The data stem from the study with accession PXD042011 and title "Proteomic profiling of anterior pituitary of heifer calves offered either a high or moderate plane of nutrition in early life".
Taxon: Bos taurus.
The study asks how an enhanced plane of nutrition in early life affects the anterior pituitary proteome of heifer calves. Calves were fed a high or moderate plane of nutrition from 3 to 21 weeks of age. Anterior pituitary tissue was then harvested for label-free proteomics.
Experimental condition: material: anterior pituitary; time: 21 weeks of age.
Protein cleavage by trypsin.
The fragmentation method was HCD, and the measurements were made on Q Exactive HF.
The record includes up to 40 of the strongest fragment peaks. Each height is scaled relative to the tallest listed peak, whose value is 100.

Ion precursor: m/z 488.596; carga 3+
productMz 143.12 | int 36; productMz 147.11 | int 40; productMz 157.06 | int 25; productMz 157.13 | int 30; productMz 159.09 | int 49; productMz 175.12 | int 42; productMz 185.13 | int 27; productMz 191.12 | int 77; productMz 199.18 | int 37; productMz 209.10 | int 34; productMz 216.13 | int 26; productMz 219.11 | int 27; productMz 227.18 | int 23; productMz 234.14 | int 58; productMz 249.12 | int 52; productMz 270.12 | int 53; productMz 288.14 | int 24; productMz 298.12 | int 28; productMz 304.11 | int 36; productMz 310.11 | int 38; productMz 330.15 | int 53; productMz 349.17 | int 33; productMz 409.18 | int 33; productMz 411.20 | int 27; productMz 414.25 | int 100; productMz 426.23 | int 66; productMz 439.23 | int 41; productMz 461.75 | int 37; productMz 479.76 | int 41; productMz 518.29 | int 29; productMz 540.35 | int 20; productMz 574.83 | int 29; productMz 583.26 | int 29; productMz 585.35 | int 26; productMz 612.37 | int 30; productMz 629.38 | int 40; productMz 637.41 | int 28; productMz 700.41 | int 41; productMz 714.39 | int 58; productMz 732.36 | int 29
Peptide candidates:
1. EWLLAHEGRPAGK (99%)
Elemental formula: C66H102N20O18
Matched intensity: 27%
Bonds covered: 7 of 12
From protein: Methylated-DNA--protein-cysteine methyltransferase (MGMT, A0AAA9TBD1)
Observed mass: 1462.766 Da
Annotation: y1 147.11 | imm. W 159.09 | a2 288.14 | b2-18 298.12 | b3-18 411.20 | y8^2 426.23 | y9^2 461.75 | y10^2 518.29 | y11^2 574.83 | y6 585.35 | y7 714.39